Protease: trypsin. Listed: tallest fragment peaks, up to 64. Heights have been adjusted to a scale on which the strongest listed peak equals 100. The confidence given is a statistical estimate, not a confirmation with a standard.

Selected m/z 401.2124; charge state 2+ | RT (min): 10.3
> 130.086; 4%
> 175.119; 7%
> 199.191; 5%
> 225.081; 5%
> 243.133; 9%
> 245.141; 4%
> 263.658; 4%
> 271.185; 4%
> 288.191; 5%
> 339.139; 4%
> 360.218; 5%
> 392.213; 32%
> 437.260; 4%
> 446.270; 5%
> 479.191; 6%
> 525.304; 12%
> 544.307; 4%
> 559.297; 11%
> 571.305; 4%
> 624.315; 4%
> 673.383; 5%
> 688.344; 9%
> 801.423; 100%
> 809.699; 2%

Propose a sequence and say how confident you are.
LEAQANR
Certainty: fairly confident

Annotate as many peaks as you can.
801.423	precursor
392.213	precursor-H2O(2+)
559.297	y5
688.344	y6
243.133	b2
175.119	y1